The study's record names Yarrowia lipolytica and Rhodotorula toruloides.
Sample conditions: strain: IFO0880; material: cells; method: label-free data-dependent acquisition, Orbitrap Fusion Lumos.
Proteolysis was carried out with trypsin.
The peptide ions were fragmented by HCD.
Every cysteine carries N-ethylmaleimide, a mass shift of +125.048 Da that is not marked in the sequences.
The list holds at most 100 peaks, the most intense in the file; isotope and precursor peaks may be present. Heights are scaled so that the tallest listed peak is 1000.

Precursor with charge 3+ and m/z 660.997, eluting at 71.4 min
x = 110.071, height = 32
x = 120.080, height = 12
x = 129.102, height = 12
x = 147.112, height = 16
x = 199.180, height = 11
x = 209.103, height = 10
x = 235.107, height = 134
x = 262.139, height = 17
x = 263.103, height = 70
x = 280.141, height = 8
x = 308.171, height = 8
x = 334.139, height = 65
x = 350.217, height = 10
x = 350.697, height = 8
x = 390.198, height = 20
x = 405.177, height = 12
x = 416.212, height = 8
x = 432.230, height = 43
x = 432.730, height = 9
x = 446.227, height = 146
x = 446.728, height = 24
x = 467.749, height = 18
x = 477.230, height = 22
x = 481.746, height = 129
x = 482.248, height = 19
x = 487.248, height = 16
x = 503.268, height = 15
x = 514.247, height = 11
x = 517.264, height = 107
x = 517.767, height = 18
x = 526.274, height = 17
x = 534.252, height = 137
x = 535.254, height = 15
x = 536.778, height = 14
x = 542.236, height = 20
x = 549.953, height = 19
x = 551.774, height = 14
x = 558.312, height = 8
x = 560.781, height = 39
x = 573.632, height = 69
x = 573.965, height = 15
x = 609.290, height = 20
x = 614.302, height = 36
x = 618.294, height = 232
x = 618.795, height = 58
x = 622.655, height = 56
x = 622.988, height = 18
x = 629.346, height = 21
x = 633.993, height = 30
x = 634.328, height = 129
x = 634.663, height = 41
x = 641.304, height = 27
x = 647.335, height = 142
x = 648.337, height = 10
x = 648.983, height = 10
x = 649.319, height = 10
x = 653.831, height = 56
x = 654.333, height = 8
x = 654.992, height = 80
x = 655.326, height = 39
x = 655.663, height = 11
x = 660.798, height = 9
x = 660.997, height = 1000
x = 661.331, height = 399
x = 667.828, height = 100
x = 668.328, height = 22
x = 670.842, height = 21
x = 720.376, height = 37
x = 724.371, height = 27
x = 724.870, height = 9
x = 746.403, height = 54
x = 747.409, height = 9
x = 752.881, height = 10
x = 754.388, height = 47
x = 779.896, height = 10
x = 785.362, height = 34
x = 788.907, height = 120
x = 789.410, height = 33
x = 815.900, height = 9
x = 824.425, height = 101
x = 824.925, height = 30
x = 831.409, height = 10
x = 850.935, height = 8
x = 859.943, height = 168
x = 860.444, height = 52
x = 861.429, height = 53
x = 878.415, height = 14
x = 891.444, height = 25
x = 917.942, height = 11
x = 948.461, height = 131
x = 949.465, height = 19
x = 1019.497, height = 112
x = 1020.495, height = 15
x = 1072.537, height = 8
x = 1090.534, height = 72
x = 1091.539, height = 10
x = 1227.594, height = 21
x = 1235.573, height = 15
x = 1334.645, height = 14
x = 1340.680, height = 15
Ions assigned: {"147.112": "y1 +K", "262.139": "y2 +D", "390.198": "y4 +GA", "477.230": "y5 +S", "534.252": "y6 +G", "647.335": "y7 +I", "746.403": "y8 +V", "861.429": "y9 +D", "948.461": "y10 +S", "1019.497": "y11 +A", "1090.534": "y12 +A", "1227.594": "y13 +H", "614.302": "y13++", "1340.680": "y14 +L", "670.842": "y14++", "720.376": "y15++ +V", "788.907": "y16++ +H", "824.425": "y17++ +A", "549.953": "y17+++", "859.943": "y18++ +A", "573.632": "y18+++", "622.655": "y19+++ +F", "263.103": "b2 +DF", "334.139": "b3 +A", "405.177": "b4 +A", "542.236": "b5 +H", "641.304": "b6 +V", "754.388": "b7 +L", "891.444": "b8 +H", "446.227": "b8++", "481.746": "b9++ +A", "517.264": "b10++ +A", "560.781": "b11++ +S", "1235.573": "b12 +D", "618.294": "b12++", "1334.645": "b13 +V", "667.828": "b13++", "724.371": "b14++ +I", "752.881": "b15++ +G", "917.942": "b19++", "129.102": "y1-H2O", "779.896": "y16-H2O++", "850.935": "y18-H2O++", "551.774": "b11-H2O++", "609.290": "b12-H2O++", "815.900": "b17-H2O++", "235.107": "a2", "654.992": "prec-H2O+++", "660.997": "prec+++", "209.103": "internal-AH", "280.141": "internal-AAH", "308.171": "internal-AHV", "350.217": "internal-HVL", "110.071": "imm(H)", "120.080": "imm(F)", "446.728": "b8++ M+1", "482.248": "b9++ M+1", "517.767": "b10++ M+1", "535.254": "y6 M+1", "573.965": "y18+++ M+1", "618.795": "b12++ M+1", "622.988": "y19+++ M+1", "648.337": "y7 M+1", "655.326": "prec-H2O+++ M+1", "655.663": "prec-H2O+++ M+2", "661.331": "prec+++ M+1", "668.328": "b13++ M+1", "724.870": "b14++ M+1", "747.409": "y8 M+1", "789.410": "y16++ M+1", "824.925": "y17++ M+1", "860.444": "y18++ M+1", "949.465": "y10 M+1", "1020.495": "y11 M+1", "1091.539": "y12 M+1"}
Ranked matches:
1. DFAAHVLHAASDVIGSGADK (confident)
Modifications: none
Calculated monoisotopic mass: 1979.9701 Da
Matched intensity: 89%
Bond coverage: 18 of 19
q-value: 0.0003
Precursor neutral mass: 1979.969 Da
Order taken from the database: G17-A18